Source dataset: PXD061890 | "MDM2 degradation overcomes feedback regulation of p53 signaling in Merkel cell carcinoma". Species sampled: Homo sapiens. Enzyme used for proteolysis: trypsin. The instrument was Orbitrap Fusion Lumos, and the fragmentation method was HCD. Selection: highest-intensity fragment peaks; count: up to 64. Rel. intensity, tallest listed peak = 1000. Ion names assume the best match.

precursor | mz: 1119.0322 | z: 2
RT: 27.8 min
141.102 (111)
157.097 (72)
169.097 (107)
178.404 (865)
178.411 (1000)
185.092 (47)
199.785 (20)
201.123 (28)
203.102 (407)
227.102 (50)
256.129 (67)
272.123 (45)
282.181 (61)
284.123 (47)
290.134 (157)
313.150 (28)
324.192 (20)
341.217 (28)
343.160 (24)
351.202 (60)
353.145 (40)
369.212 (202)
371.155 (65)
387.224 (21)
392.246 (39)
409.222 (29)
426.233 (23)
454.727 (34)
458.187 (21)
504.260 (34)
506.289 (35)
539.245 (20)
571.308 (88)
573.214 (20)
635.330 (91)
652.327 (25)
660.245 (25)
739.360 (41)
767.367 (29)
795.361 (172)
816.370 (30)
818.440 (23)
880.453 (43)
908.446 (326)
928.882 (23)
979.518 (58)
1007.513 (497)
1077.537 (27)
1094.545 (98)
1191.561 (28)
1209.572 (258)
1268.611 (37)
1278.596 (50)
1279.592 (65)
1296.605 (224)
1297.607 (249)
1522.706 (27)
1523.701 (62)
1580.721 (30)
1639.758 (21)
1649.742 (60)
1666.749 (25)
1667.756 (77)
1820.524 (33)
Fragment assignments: y2 +PS 203.102; y3 +S 290.134; y6 +PAL 571.308; b1 +[+304.2071]-S 392.246; b2 +N 506.289; b3 +E 635.330; b4 +C[+57.0215] 795.361; b5 +L 908.446; b6 +V 1007.513; b7 +S 1094.545; b8 +D 1209.572; b9 +S 1296.605; b11 +PE 1522.706; b13 +GS 1666.749; y2-18 185.092; y3-18 272.123; b8-18 1191.561; b9-18 1278.596; a4 767.367; a5 880.453; a6 979.518; a9 1268.611; internal PA-28 141.102; internal PA 169.097; internal LS 201.123; internal PE 227.102; internal SPA 256.129; internal PAL 282.181; internal PEG 284.123; internal GSPA 313.150; internal SPAL 369.212; internal SPEG 371.155; internal PEGSPA 539.245; b9-18 M+1 1279.592; b9 M+1 1297.607
Candidate: [+304.2071]-SNEC[+57.0215]LVSDSPEGSPALSPS - near certain, 99%
Calculated mass: 2236.0490 Da
Precursor error: +0.4 ppm
Explained intensity: 58%
Cleavages seen: 13 of 18
From protein: RUN domain-containing protein 3A (RUNDC3A, Q59EK9)
Position in protein: 428-446
Protein's organism: Homo sapiens